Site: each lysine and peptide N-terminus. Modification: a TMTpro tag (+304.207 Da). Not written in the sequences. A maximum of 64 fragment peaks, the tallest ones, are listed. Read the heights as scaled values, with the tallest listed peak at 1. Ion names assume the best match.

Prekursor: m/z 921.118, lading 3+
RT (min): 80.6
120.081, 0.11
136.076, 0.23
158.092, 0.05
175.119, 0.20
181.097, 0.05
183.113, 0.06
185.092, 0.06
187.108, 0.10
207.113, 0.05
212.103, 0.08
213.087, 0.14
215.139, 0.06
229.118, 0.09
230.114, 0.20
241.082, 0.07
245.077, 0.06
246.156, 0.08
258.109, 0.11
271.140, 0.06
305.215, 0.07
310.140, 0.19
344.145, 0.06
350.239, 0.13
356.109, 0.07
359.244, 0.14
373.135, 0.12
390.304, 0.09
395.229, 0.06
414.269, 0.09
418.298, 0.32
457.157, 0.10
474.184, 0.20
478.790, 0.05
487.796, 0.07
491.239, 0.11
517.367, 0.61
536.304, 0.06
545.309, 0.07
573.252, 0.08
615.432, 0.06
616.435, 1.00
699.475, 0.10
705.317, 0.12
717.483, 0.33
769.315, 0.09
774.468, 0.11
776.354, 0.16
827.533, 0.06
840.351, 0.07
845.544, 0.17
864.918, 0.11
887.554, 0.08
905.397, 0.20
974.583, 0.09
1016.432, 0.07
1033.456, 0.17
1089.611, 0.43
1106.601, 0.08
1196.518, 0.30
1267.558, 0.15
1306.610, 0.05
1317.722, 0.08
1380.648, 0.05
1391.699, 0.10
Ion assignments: y1+ = 175.119 | y2+ = 246.156 | y4+ = 491.239 | y6+ = 769.315 | y7+ = 840.351 | b1+ = 418.298 | b2+ = 517.367 | b3+ = 616.435 | b4+ = 717.483 | b5+ = 845.544 | b6+ = 974.583 | b7+ = 1089.611 | b9+ = 1317.722 | y1-NH3+ = 158.092 | y6-CH4SO+ = 705.317 | y7-CH4SO+ = 776.354 | y8-CH4SO+ = 905.397 | y9-CH4SO+ = 1033.456 | y10-CH4SO+ = 1196.518 | y11-CH4SO+ = 1267.558 | y12-CH4SO+ = 1380.648 | b4-H2O+ = 699.475 | b5-H2O+ = 827.533 | a1+ = 390.304 | internal-TQ-H2O = 212.103 | internal-VE = 229.118 | internal-TQ = 230.114 | internal-ED = 245.077 | internal-QE = 258.109 | internal-EDV = 344.145 | internal-QED = 373.135 | internal-TQED = 474.184 | Y immonium = 136.076 | cleaved tag = 305.215
Sequence: LVVTQEDVELAYQEAMM(ox)NMAR
Posterior probability: 60%
Runners-up: LVVTQEDVELAYQEAM(ox)MNMAR (40%)
The peaks do not settle the modification site.
Measured neutral mass: 2760.332 Da

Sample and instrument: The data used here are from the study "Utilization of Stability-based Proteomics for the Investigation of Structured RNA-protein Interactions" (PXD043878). The specimen is from Homo sapiens. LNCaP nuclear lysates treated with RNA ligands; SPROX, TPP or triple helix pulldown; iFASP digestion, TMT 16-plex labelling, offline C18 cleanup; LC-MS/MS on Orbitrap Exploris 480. Recorded for this sample: strain: LNCaP; material: nuclear lysate. Proteins were cut into peptides with trypsin. The fragmentation method was HCD, and the measurements were made on Orbitrap Exploris 480.